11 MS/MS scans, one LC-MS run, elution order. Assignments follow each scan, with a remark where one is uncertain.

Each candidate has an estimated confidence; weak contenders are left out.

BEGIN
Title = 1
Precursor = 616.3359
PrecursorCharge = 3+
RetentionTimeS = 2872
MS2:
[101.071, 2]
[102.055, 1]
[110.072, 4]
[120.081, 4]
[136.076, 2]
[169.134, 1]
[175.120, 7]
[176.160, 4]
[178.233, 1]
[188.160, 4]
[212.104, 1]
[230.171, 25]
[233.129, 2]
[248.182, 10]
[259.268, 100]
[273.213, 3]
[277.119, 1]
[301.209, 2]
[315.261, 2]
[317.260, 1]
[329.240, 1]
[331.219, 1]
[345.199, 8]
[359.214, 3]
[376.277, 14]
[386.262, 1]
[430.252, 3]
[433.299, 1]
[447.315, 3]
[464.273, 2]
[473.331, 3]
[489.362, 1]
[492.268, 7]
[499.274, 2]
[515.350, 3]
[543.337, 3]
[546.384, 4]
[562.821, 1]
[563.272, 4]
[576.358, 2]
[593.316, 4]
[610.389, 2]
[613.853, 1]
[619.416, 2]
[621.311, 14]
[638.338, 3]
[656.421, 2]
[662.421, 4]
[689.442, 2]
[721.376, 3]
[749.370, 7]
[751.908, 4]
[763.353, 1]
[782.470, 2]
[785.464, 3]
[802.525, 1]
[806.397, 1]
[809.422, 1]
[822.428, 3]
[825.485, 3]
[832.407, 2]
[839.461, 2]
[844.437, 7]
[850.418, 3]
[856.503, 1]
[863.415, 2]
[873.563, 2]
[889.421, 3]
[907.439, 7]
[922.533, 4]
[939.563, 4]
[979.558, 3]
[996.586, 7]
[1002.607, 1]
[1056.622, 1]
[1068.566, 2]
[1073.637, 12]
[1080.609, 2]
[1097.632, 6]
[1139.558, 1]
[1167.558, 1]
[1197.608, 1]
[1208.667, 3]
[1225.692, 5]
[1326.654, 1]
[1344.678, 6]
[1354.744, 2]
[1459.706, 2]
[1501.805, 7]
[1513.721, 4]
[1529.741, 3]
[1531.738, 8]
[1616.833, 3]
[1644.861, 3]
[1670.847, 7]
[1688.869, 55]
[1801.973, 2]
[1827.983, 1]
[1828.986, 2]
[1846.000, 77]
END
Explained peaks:
175.120,y1
939.563,y5
996.586,y6
1097.632,y7
1225.692,y8
1354.744,y9
1501.805,y10
345.199,b1
492.268,b2
621.311,b3
749.370,b4
850.418,b5
907.439,b6
1167.558,b8
515.350,y2-NH3
662.421,y3-NH3
825.485,y4-NH3
922.533,y5-NH3
979.558,y6-NH3
1080.609,y7-NH3
1208.667,y8-NH3
832.407,b5-H2O
889.421,b6-H2O
464.273,a2
593.316,a3
721.376,a4
822.428,a5
1139.558,a8
1846.000,p
101.071,imm. Q
102.055,imm. E
120.081,imm. F
136.076,imm. Y
230.171,whole tag
Leading candidate: (+229.16)-DFEQTGPYFK(+229.16)R picked at isotope +1 (confident, 99%)
Molecular formula: C80[13C]8H130N18[15N]2O23; Backbone bonds with an ion: 8 of 10; Protein match: Laccase (cotA, P07788); Location: 126-136; Protein's organism: Bacillus subtilis

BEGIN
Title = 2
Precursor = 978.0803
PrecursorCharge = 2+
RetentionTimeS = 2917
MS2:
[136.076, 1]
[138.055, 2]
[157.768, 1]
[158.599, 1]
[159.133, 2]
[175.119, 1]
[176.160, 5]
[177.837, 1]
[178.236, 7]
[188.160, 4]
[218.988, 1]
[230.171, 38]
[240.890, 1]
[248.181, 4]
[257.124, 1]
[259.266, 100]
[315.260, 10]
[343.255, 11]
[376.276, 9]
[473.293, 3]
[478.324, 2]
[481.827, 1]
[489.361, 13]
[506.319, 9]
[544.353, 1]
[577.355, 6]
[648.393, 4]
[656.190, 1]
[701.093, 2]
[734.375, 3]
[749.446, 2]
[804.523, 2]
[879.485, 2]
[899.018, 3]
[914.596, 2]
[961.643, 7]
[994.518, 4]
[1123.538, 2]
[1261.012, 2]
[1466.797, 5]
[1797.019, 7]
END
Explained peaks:
376.276,y1
489.361,y2
961.643,y4
343.255,b1
506.319,b2
577.355,b3
648.393,b4
749.446,b5
315.260,a1
478.324,a2
136.076,imm. Y
230.171,whole tag
Leading candidate: (+229.16)-LYAATEDK(+229.16)DIK(+229.16) picked at isotope +1 (confident, 99%)
Molecular formula: C80[13C]12H151N16[15N]3O26; Backbone bonds with an ion: 8 of 10; Protein match: Non-homologous end joining protein Ku (ku, O34859); Location: 37-47; Protein's organism: Bacillus subtilis

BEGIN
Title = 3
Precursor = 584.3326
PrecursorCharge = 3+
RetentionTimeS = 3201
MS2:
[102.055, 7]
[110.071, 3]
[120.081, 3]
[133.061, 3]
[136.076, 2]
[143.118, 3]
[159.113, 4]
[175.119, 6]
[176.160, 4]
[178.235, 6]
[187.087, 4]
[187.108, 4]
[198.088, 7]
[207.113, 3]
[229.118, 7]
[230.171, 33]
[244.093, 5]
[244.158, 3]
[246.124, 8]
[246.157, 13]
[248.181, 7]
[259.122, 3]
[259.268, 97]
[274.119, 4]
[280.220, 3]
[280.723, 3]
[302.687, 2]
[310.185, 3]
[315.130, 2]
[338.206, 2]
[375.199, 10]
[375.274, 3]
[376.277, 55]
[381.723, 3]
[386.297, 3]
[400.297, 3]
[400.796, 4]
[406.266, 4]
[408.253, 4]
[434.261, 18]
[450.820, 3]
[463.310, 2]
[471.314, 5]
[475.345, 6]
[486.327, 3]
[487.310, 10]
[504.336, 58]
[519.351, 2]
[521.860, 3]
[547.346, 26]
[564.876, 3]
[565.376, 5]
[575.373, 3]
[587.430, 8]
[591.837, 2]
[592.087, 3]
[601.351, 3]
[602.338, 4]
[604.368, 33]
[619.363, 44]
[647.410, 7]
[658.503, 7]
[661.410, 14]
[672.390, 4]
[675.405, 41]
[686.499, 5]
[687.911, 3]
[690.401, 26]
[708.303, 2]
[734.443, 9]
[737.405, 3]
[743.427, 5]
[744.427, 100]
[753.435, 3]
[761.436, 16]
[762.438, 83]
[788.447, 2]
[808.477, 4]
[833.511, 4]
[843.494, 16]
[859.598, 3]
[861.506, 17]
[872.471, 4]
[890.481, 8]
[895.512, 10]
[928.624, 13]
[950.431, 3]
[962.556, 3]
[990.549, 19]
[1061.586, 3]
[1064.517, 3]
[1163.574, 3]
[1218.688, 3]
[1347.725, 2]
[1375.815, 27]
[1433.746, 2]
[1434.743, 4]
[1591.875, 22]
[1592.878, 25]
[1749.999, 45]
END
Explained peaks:
376.277,y1
504.336,y2
619.363,y3
310.185,y3^2+
690.401,y4
761.436,y5
890.481,y6
434.261,b2
547.346,b3
604.368,b4
675.405,b5
762.438,b6
861.506,b7
990.549,b8
1061.586,b9
486.327,y2-H2O
487.310,y2-NH3
244.158,y2-NH3^2+
601.351,y3-H2O
602.338,y3-NH3
672.390,y4-H2O
872.471,y6-H2O
744.427,b6-H2O
843.494,b7-H2O
406.266,a2
519.351,a3
647.410,a5
734.443,a6
833.511,a7
962.556,a8
159.113,internal SV-CO
187.108,internal SV
229.118,internal VE
244.093,internal N(+0.98)Q
315.130,internal AN(+0.98)Q
102.055,imm. E
120.081,imm. F
230.171,whole tag
Leading candidate: (+229.16)-GFIGASVEAAN(+0.98)QK(+229.16) (confident, 99%)
Molecular formula: C72[13C]8H129N17[15N]2O24; Backbone bonds with an ion: 11 of 12; Protein match: CTP synthase (pyrG, P13242); Location: 523-535; Protein's organism: Bacillus subtilis

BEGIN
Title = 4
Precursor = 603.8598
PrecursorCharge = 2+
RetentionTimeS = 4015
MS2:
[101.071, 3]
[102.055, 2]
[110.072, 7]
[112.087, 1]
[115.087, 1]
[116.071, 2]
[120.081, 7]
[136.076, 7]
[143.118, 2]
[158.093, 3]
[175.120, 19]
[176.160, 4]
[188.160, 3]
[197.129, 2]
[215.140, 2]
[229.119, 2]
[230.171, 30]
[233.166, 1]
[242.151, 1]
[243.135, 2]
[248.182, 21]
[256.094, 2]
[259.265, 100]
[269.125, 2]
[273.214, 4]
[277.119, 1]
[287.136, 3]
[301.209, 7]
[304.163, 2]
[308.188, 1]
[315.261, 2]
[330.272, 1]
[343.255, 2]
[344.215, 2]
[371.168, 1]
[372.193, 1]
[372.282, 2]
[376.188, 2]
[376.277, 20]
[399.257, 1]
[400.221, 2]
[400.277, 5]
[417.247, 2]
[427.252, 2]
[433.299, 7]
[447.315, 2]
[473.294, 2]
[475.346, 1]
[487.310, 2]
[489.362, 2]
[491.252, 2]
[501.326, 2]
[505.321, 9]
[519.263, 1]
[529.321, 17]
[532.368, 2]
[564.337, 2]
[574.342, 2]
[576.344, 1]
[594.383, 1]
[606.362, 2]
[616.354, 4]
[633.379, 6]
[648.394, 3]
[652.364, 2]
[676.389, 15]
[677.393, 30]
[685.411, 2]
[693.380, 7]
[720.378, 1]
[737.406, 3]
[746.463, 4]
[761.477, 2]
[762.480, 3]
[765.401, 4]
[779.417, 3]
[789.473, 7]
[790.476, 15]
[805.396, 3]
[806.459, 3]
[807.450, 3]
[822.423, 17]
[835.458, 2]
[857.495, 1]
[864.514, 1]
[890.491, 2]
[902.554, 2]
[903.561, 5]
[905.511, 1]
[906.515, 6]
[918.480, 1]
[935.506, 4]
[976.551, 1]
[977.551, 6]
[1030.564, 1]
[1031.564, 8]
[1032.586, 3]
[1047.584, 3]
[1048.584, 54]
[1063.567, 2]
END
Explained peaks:
175.120,y1
304.163,y2
417.247,y3
905.511,y7
301.209,b1
400.277,b2
529.321,b3
676.389,b4
789.473,b5
902.554,b6
158.093,y1-NH3
287.136,y2-NH3
400.221,y3-NH3
273.214,a1
372.282,a2
501.326,a3
648.394,a4
761.477,a5
376.188,internal VEF
102.055,imm. E
112.087,imm. R-NH3
120.081,imm. F
230.171,whole tag
677.393,b4 iso1
762.480,a5 iso1
790.476,b5 iso1
903.561,b6 iso1
906.515,y7 iso1
Leading candidate: (+229.16)-AVEFILER picked at isotope +1 (confident, 99%)
Molecular formula: C53[13C]4H93N12[15N]O15; Backbone bonds with an ion: 7 of 7; Protein match: Stage V sporulation protein AE (spoVAEA, P40870); Location: 177-184; Protein's organism: Bacillus subtilis

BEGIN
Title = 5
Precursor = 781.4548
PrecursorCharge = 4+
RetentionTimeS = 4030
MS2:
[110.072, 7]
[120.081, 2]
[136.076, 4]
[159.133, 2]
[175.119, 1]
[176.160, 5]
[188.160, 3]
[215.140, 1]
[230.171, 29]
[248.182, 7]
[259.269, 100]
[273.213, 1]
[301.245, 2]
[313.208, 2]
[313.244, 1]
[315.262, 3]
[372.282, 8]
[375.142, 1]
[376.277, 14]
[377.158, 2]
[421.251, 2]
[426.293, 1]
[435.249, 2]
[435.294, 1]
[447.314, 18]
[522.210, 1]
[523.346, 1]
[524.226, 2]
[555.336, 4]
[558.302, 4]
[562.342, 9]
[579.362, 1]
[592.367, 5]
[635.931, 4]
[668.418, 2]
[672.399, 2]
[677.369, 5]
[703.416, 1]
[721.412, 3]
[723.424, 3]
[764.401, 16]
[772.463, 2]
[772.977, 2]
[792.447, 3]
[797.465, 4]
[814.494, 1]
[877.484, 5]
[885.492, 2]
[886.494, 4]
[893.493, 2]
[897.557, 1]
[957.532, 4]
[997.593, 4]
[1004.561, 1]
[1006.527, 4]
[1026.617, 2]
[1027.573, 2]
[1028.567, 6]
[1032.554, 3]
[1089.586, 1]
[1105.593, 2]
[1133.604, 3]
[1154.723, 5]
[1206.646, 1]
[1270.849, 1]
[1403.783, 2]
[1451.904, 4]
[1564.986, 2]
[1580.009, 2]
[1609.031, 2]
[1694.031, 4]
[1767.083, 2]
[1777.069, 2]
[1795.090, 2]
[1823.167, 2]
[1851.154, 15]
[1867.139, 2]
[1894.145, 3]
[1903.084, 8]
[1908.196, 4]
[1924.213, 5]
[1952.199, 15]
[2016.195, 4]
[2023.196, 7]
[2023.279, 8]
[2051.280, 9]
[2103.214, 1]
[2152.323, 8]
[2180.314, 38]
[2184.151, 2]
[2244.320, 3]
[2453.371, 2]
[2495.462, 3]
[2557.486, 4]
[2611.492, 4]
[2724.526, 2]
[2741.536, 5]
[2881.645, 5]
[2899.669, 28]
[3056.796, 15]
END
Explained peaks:
376.277,y1
447.314,y2
562.342,y3
677.369,y4
764.401,y5
877.484,y6
1006.527,y7
1105.593,y8
1206.646,y9
1903.084,y13
2016.195,b11
2244.320,b13
426.293,b2-CH4SO
555.336,b3-CH4SO
668.418,b4-CH4SO
797.465,b5-CH4SO
1154.723,b6-CH4SO
1609.031,b8-CH4SO
1851.154,b10-CH4SO
1952.199,b11-CH4SO
2051.280,b12-CH4SO
2180.314,b13-CH4SO
2495.462,b16-CH4SO
230.171,whole tag
Leading candidate: (+229.16)-M(+15.99)IEIEK(+229.16)PK(+229.16)IETVEISDDAK(+229.16) picked at isotope +2 (confident, 99%)
Molecular formula: C127[13C]16H242N26[15N]4O43S; Backbone bonds with an ion: 10 of 18; Protein match: DNA-directed RNA polymerase subunit alpha (rpoA, P20429); Location: 1-19; Protein's organism: Bacillus subtilis

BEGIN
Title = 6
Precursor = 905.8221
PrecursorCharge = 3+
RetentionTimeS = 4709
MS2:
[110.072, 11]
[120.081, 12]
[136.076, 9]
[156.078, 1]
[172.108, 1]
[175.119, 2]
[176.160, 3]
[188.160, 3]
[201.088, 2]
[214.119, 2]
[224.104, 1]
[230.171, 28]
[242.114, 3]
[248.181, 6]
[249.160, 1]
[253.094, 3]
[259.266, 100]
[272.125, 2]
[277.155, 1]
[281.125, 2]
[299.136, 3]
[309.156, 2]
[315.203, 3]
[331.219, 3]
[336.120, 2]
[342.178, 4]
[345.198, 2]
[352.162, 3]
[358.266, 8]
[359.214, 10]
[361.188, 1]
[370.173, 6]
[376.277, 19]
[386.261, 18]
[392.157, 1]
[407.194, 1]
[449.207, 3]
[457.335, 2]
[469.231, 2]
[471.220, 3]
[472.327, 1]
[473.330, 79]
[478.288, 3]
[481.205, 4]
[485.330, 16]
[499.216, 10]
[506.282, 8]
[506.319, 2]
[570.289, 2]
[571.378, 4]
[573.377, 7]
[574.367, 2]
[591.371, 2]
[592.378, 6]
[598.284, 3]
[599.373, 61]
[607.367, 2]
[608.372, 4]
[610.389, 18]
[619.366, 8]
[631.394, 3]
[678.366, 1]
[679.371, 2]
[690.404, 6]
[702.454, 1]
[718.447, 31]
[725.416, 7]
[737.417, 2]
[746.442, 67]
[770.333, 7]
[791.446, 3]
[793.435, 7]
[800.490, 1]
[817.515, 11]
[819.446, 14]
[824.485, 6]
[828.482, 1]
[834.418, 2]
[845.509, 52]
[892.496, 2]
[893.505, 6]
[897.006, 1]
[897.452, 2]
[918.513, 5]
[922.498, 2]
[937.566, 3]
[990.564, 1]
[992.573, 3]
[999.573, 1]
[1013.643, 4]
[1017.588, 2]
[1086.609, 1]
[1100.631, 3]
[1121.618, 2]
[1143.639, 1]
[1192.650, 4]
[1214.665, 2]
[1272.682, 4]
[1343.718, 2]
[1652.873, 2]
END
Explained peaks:
376.277,y1
473.330,y2
610.389,y3
725.416,y4
824.485,y5
937.566,y6
1100.631,y7
1272.682,y9
386.261,b2
485.330,b3
599.373,b4
746.442,b5
845.509,b6
1086.609,b9
1143.639,b10
1214.665,b11
1343.718,b12
592.378,y3-H2O
828.482,b6-NH3
358.266,a2
457.335,a3
571.378,a4
718.447,a5
817.515,a6
201.088,internal AE
214.119,internal VN
224.104,internal PGS-H2O
242.114,internal PGS
249.160,internal YL-CO
253.094,internal DH
272.125,internal VGD
277.155,internal YL
299.136,internal PGSG
336.120,internal GDY
352.162,internal VDH
361.188,internal VNF
370.173,internal PGSGA
449.207,internal GDYL
499.216,internal PGSGAE
110.072,imm. H
120.081,imm. F
136.076,imm. Y
230.171,whole tag
Leading candidate: (+229.16)-GVVNFVPGSGAEVGDYLVDHPK(+229.16) picked at isotope +1 (confident, 99%)
Molecular formula: C118[13C]8H194N28[15N]2O36; Backbone bonds with an ion: 17 of 21; Protein match: 1-pyrroline-5-carboxylate dehydrogenase 2 (putC, P94391); Location: 229-250; Protein's organism: Bacillus subtilis

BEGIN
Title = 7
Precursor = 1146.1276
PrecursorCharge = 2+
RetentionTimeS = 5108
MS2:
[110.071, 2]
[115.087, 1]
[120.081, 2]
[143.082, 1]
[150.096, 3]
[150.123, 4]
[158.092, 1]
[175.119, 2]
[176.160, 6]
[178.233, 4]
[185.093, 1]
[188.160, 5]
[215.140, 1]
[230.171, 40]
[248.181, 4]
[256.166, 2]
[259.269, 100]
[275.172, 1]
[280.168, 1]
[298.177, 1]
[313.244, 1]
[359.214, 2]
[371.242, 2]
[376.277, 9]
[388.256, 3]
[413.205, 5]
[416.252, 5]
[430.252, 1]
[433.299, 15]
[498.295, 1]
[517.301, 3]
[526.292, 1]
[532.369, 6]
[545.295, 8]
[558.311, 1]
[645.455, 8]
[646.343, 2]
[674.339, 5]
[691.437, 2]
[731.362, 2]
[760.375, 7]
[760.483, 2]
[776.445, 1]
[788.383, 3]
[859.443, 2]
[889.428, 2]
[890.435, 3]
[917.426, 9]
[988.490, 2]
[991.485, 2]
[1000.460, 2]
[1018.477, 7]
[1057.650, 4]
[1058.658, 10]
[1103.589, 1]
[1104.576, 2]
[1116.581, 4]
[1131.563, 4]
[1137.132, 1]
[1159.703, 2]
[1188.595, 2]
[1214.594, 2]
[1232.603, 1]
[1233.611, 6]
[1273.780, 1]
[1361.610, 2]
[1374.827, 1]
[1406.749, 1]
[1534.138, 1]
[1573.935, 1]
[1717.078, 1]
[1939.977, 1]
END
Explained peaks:
376.277,y1
433.299,y2
532.369,y3
645.455,y4
760.483,y5
1057.650,y8
416.252,b1
545.295,b2
674.339,b3
731.362,b4
788.383,b5
917.426,b6
1018.477,b7
1131.563,b8
1232.603,b9
1000.460,b7-H2O
1214.594,b9-H2O
388.256,a1
517.301,a2
646.343,a3
889.428,a6
280.168,internal PSL-H2O
298.177,internal PSL
413.205,internal PSLD
526.292,internal PSLDL
230.171,whole tag
890.435,a6 iso1
1058.658,y8 iso1
1233.611,b9 iso1
Leading candidate: (+229.16)-WEEGGETLTPSLDLVGK(+229.16) picked at isotope +2 (confident, 99%)
Molecular formula: C97[13C]8H167N21[15N]2O33; Backbone bonds with an ion: 14 of 16; Protein match: Alkyl hydroperoxide reductase C (ahpC, P80239); Location: 170-186; Protein's organism: Bacillus subtilis

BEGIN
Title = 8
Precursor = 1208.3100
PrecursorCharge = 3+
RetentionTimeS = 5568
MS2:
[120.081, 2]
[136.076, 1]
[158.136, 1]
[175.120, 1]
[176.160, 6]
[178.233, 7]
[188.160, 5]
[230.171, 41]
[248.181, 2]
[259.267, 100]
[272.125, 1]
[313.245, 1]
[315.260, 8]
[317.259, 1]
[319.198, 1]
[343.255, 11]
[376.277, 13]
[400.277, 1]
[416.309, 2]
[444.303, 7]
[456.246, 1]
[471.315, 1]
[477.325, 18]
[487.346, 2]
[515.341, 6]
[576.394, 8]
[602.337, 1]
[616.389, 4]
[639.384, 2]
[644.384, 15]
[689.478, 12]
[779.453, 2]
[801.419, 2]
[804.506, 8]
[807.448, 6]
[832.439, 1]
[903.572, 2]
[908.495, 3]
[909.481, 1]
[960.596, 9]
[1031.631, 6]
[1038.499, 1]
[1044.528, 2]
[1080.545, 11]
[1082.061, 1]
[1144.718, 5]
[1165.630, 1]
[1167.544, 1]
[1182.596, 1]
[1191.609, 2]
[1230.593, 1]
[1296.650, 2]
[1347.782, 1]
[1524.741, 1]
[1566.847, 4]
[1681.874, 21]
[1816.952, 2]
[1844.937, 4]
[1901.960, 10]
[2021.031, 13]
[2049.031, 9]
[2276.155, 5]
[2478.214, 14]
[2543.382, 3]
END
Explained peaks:
376.277,y1
477.325,y2
576.394,y3
689.478,y4
804.506,y5
903.572,y6
960.596,y7
1031.631,y8
1144.718,y9
343.255,b1
444.303,b2
515.341,b3
644.384,b4
807.448,b5
908.495,b6
1080.545,b8
1566.847,b10
1681.874,b11
1844.937,b12
1901.960,b13
2049.031,b14
2276.155,b16
2478.214,b18
832.439,b11-H2O^2+
315.260,a1
416.309,a2
487.346,a3
616.389,a4
779.453,a5
1816.952,a12
2021.031,a14
272.125,internal GVD
602.337,internal DEK(+229.16)
120.081,imm. F
136.076,imm. Y
230.171,whole tag
Leading candidate: (+229.16)-LTAEYTGDEK(+229.16)DYGFLNSDLAGVDLVTK(+229.16) picked at isotope +1 (probable, 95%); or (+229.16)-LTAEYTGDEK(+229.16)DYGFLN(+0.98)SDLAGVDLVTK(+229.16) (unlikely, 5%)
Molecular formula: C154[13C]12H260N33[15N]3O53; Backbone bonds with an ion: 22 of 26; Protein match: D-alanyl-D-alanine carboxypeptidase DacA (dacA, P08750); Location: 382-408; Protein's organism: Bacillus subtilis

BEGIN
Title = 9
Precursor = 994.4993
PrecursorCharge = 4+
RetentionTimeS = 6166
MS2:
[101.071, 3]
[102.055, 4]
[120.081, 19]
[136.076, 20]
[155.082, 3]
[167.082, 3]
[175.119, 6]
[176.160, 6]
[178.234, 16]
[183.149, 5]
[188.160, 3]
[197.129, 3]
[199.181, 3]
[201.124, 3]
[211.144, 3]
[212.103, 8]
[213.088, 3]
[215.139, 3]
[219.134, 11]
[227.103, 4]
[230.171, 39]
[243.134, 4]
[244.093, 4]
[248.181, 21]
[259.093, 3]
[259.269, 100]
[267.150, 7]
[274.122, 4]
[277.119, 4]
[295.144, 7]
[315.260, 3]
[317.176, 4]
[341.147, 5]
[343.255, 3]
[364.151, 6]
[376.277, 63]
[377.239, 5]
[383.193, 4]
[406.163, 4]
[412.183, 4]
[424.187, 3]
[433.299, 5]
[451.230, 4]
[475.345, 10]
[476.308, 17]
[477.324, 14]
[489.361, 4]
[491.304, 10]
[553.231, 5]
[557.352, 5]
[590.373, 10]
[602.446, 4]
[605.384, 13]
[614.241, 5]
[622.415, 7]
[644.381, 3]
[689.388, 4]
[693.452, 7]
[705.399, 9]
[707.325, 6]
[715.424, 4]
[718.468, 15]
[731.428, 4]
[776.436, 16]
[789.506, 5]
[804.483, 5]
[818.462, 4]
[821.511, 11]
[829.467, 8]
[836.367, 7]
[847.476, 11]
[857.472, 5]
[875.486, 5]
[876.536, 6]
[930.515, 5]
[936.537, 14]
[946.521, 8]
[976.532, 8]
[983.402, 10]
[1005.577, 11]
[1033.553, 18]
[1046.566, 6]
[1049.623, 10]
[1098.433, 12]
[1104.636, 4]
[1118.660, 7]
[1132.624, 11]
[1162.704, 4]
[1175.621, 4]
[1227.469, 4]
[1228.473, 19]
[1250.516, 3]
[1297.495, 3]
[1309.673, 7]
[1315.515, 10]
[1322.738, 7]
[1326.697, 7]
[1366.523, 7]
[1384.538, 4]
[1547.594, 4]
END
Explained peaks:
376.277,y1
491.304,y2
590.373,y3
705.399,y4
776.436,y5
847.476,y6
1046.566,y8
1175.621,y9
377.239,b1
476.308,b2
731.428,b5
818.462,b6
875.486,b7
946.521,b8
1309.673,b11
829.467,y6-H2O
857.472,b7-H2O
364.151,internal TFD
101.071,imm. Q
102.055,imm. E
120.081,imm. F
136.076,imm. Y
230.171,whole tag
Leading candidate: (+229.16)-FVPSASGATFDTPNPATGETLMTLYEAQAADVDK(+229.16) picked at isotope +1 (likely, 70%); or (+229.16)-FVPSASGATFDTPN(+0.98)PATGETLMTLYEAQAADVDK(+229.16) (unlikely, 15%)
Protein match: Putative aldehyde dehydrogenase DhaS (dhaS, O34660); Location: 28-61; Protein's organism: Bacillus subtilis

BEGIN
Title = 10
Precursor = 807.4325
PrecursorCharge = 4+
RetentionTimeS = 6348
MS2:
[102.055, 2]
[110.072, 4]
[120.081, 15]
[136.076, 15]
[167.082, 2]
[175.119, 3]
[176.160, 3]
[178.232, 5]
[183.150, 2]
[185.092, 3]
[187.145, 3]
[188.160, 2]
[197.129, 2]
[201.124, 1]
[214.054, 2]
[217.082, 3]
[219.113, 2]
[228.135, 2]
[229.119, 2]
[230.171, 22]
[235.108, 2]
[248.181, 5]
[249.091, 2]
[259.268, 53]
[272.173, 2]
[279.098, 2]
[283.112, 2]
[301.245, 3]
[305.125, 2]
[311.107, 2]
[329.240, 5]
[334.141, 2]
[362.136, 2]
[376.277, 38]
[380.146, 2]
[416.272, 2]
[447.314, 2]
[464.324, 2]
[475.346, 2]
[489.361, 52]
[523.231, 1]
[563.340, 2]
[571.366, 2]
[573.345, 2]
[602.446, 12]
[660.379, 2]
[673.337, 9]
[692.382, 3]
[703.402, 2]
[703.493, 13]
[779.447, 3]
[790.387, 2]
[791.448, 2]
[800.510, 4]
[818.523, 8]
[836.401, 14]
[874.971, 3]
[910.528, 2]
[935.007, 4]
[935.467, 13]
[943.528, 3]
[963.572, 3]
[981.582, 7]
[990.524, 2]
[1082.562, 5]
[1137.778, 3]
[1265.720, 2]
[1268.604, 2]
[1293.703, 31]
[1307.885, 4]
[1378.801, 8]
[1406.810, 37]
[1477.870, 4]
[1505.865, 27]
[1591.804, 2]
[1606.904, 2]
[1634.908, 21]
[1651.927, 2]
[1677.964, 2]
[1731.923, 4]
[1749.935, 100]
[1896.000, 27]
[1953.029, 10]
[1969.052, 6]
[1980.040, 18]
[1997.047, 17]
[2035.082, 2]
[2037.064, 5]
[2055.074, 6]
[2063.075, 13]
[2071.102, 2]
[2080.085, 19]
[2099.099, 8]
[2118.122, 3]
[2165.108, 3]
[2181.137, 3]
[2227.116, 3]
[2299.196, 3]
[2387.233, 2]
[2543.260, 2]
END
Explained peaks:
376.277,y1
489.361,y2
602.446,y3
703.493,y4
818.523,y5
981.582,y6
329.240,b1
416.272,b2
563.340,b3
692.382,b4
1293.703,b7
1505.865,b9
1634.908,b10
1749.935,b11
2099.099,b14
800.510,y5-H2O
963.572,y6-H2O
1731.923,b11-H2O
1980.040,b13-H2O
990.524,b13-H2O^2+
301.245,a1
1265.720,a7
1477.870,a9
1606.904,a10
2071.102,a14
201.124,internal VE-CO
217.082,internal DT
229.119,internal VE
235.108,internal SF
249.091,internal TM(+15.99)
279.098,internal YD
283.112,internal M(+15.99)Y-CO
311.107,internal M(+15.99)Y
362.136,internal YDT-H2O
380.146,internal YDT
102.055,imm. E
120.081,imm. F
136.076,imm. Y
230.171,whole tag
Leading candidate: (+229.16)-VSFEDEK(+229.16)LVEN(+0.98)FTTM(+15.99)YDTILK(+229.16) (probable, 85%); or (+229.16)-VSFEDEK(+229.16)LVENFTTM(+15.99)YDTILK(+229.16) picked at isotope +1 (unlikely, 10%)
Molecular formula: C138[13C]12H235N26[15N]3O46S; Backbone bonds with an ion: 15 of 20; Protein match: Large ribosomal subunit protein uL1 (rplA, Q06797); Location: 178-198; Protein's organism: Bacillus subtilis

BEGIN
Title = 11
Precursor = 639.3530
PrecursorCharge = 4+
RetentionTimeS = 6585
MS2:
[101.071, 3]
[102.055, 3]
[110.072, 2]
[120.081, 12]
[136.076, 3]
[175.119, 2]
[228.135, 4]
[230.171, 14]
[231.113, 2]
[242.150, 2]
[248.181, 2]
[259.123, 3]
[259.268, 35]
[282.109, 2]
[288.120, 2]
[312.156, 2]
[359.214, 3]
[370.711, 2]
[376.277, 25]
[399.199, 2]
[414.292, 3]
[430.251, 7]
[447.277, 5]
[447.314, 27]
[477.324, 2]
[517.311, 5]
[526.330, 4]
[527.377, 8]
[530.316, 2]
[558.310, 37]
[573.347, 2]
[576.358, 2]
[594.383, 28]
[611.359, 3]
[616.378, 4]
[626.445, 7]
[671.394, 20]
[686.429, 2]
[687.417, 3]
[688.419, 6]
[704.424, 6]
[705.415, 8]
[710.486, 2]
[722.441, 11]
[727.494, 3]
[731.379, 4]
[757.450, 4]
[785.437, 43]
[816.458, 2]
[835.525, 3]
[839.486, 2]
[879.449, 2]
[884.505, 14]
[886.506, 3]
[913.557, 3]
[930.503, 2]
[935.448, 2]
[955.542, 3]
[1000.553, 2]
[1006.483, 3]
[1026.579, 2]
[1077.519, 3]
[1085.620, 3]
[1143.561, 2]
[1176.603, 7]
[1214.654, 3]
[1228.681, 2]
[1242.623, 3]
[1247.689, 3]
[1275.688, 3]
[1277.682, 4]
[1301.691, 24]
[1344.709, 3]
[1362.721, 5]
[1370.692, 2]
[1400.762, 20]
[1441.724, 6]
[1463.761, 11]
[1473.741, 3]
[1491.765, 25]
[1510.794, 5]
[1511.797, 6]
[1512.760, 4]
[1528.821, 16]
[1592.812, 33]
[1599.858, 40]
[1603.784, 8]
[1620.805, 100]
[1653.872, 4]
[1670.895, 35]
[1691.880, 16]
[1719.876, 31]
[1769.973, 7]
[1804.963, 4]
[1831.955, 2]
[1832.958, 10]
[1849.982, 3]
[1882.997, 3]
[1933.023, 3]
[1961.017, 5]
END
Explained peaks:
376.277,y1
447.314,y2
594.383,y3
722.441,y4
835.525,y5
1214.654,y8
1301.691,y9
1400.762,y10
1528.821,y11
1599.858,y12
1670.895,y13
1769.973,y14
359.214,b1
430.251,b2
558.310,b3
671.394,b4
785.437,b5
884.505,b6
955.542,b7
1026.579,b8
1491.765,b12
1620.805,b13
1719.876,b14
1832.958,b15
1961.017,b16
705.415,y4-NH3
1511.797,y11-NH3
1653.872,y13-NH3
1473.741,b12-H2O
1603.784,b13-NH3
530.316,a3
1463.761,a12
1592.812,a13
1691.880,a14
1804.963,a15
1933.023,a16
228.135,internal LN
242.150,internal QL
101.071,imm. Q
102.055,imm. E
120.081,imm. F
230.171,whole tag
Leading candidate: (+229.16)-EAQLNVAAQVSEEVLQFAK(+229.16) and a sodium ion in place of a proton (+21.982 Da), position not fixed by the fragments (probable, 90%)
Protein match: D-3-phosphoglycerate dehydrogenase (serA, P35136); Location: 283-301; Protein's organism: Bacillus subtilis

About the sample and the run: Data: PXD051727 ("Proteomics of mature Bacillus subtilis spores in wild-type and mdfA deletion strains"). The sample was prepared from Bacillus subtilis PY79. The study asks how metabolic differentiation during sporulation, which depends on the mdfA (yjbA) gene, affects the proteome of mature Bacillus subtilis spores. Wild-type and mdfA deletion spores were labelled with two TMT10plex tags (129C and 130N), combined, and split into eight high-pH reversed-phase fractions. Recorded for this sample: strain: PY79; material: mature spores; extract: high pH reversed-phase peptide fraction; fraction: 4. enzyme=trypsin. Data acquired on Orbitrap Fusion.